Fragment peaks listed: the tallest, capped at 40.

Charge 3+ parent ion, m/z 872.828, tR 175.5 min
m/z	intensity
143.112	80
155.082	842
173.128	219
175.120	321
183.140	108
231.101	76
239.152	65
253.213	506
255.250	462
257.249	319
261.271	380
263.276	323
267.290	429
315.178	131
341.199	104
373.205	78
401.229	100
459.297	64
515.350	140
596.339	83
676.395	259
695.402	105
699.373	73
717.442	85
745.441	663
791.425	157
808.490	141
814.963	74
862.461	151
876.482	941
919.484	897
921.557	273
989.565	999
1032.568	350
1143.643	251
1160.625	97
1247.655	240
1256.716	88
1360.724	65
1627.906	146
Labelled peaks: y1 (175.12) | y6 (676.40) | y7 (791.43) | y8 (862.46) | y9 (919.48) | y10 (1032.57) | y11 (1160.63) | y12 (1247.66) | y16 (1627.91) | b2 (515.35) | b4 (745.44) | b5 (876.48) | b6 (989.57) | b8 (1143.64) | b9 (1256.72) | a4 (717.44) | int(PG) (155.08) | int(PGILSQ) (596.34)
Ranked matches: {"[TMTpro]-PITEMLPGILSQLGADSLTSLR": "99%"}
Monoisotopic mass: 2615.4529 Da | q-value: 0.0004 | Measured neutral mass: 2615.462 Da | Residues whose order the peaks leave open: P1-I2, T3-E4, P7-G8, S17-L21

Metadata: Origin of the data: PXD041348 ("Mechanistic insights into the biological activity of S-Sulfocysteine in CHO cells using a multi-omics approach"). The sample was prepared from Cricetulus griseus. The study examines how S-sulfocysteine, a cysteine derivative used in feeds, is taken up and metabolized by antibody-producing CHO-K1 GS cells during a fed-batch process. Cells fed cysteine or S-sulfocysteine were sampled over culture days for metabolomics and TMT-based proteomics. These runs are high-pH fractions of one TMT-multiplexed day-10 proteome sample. Experimental condition: run type: fraction series; strain: CHO-K1 GS; material: cells; extract: tryptic peptides, high pH reversed-phase fraction; fraction: fraction 4. Proteins were proteolysed with trypsin. Measurements were performed with timsTOF Pro as the instrument.